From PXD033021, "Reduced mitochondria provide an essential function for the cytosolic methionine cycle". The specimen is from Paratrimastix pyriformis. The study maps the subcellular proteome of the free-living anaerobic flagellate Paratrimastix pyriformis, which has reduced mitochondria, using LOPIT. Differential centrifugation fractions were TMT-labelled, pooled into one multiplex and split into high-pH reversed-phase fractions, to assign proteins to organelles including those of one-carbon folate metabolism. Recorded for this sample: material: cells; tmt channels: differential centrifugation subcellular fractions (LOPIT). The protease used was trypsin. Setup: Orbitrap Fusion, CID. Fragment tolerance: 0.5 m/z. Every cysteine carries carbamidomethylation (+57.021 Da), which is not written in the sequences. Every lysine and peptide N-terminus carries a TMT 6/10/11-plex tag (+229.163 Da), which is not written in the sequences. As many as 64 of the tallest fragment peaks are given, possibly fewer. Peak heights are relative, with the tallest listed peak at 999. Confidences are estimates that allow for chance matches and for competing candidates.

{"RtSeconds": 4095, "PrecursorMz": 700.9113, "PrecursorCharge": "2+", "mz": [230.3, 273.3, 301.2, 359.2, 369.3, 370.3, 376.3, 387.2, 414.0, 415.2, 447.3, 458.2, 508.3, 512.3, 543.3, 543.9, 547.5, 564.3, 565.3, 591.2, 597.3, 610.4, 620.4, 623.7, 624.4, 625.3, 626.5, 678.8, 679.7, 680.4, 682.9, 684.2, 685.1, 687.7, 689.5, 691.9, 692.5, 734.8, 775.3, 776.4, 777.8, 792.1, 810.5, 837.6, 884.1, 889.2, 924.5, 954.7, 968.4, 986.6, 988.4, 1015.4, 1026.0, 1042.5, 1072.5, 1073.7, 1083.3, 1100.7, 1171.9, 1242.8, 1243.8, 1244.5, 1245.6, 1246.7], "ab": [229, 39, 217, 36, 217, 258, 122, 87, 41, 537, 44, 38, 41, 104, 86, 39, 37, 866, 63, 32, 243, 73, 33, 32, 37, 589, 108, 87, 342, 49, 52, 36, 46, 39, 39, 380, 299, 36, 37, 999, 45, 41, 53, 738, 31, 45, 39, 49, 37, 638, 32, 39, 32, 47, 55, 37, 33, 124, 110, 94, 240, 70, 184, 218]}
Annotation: y1 +K = 376.3 | y2 +A = 447.3 | y5 +EEA = 776.4 | y8 +PNL = 1100.7 | b1 +A = 301.2 | b3 +PN = 512.3 | b4 +L = 625.3 | y1-NH3 = 359.2 | a1 = 273.3 | a2 = 370.3 | a4 = 597.3 | p-H2O 2+ = 691.9
Candidate: APNLEEAAK, 0.80
Precursor neutral mass: 1399.808 Da